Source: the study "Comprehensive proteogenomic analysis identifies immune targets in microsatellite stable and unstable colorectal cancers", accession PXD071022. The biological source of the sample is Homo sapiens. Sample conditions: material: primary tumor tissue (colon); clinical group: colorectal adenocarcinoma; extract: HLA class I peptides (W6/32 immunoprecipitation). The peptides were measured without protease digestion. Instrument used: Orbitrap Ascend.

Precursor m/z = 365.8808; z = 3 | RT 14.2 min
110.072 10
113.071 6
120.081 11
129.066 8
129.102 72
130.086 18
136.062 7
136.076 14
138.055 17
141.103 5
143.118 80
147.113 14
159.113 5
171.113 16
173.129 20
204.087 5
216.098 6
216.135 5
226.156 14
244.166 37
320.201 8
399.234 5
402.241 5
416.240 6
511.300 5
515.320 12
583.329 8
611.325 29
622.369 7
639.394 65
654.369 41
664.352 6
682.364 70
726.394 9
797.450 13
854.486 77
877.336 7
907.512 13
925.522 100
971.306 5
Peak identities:
int AG 129.066
y1-H2O 129.102
y1-NH3 130.086
a2 143.118
y1 147.113
b2 171.113
int GGT 216.098
y2-H2O 226.156
y2 244.166
y6++ 320.201
y8++ 399.234
y6-NH3 622.369
y6 639.394
y9 854.486
y10-H2O 907.512
y10 925.522
Possible peptides:
1. AVAGGTPRAAPK (99%)
Error: +0.8 ppm
Backbone bonds with an ion: 6 of 11
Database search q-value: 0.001
Taxon: Homo sapiens
Neutral mass: 1094.621 Da
Stretches of unproven order: A1-V2, G5-T6, P7-A10